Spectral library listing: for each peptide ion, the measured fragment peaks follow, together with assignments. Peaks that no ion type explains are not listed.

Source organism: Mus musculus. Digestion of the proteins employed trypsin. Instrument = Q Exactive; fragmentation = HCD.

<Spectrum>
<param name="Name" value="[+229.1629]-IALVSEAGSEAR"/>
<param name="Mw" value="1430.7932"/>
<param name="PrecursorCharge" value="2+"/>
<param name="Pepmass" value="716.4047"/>
<moz>102.056 112.087 158.093 175.119 199.072 217.082 229.130 230.170 246.156 315.260 343.255 386.297 414.292 499.382 527.376 590.290 626.444 695.464 713.476 806.365 824.510 842.520 905.433 913.555 970.579 1018.517 1089.555</moz>
<h>4 4 10 27 4 5 7 100 44 26 36 5 39 5 33 20 19 4 6 10 4 8 10 5 4 9 19</h>
<label>"immonium E" "immonium R-NH3" "y1-NH3" "y1" "internal SE-H2O" "internal SE" "y2-NH3" "cleaved tag" "y2" "a1" "b1" "a2" "b2" "a3" "b3" "y6" "b4" "b5-H2O" "b5" "y8" "b6-H2O" "b6" "y9" "b7" "b8" "y10" "y11"</label>
</Spectrum>
Certainty: 0.99